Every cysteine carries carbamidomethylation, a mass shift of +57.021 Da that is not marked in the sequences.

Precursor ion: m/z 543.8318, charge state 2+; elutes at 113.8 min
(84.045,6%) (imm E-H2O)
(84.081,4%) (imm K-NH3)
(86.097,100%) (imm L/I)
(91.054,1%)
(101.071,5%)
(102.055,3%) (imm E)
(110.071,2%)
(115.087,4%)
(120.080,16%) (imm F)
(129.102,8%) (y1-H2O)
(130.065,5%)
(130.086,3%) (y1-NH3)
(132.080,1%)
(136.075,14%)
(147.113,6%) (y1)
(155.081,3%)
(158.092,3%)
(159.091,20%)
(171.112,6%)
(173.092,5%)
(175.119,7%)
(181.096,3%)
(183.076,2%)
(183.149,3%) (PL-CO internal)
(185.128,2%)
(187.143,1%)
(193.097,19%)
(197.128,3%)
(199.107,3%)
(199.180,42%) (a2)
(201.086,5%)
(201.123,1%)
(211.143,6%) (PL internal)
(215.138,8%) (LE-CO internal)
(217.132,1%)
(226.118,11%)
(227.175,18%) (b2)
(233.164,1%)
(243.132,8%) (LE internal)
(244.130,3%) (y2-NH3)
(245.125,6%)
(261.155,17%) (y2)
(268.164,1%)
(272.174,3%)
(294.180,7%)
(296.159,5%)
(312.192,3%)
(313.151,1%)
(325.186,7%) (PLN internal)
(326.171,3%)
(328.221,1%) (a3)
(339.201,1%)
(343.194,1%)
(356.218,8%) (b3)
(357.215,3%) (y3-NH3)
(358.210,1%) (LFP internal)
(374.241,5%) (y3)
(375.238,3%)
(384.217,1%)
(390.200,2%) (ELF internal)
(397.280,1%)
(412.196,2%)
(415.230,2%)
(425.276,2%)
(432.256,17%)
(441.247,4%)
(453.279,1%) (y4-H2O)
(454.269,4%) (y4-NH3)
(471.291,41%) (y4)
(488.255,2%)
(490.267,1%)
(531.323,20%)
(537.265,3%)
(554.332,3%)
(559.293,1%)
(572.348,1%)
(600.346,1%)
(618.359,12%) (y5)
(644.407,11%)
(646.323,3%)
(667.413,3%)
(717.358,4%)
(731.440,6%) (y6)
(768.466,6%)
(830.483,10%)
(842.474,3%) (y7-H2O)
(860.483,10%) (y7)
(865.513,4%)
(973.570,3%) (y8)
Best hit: LLELFPLNK, probability 99%
Modifications: none
Elemental formula: C53H87N11O13
Calculated monoisotopic mass: 1085.6485 Da
Precursor error: +0.5 ppm
Intensity explained: 57%
Bonds covered: 8 of 8
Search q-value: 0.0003
From protein: 5MP1/2-like HEAT domain-containing protein (MEDL_25034, A0A8S3RS40)
Protein positions: 219-227
Neutral mass: 1085.649 Da
Residues whose order the peaks leave open: none
Probable second peptide in the scan: GYPTLLFFK (2+, m/z 543.30): 294.180 -> y2; 441.247 -> y3; 554.332 -> y4; 667.413 -> y5; 768.466 -> y6; 865.513 -> y7

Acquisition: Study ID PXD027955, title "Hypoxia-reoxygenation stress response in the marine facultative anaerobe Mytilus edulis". The sample was prepared from Mytilus edulis. Conditions of this sample: material: digestive gland mitochondria; extract: phosphoprotein enrichment; treatment: normoxic control. Proteins were digested with trypsin. The mass spectrometer used for acquisition was Q Exactive.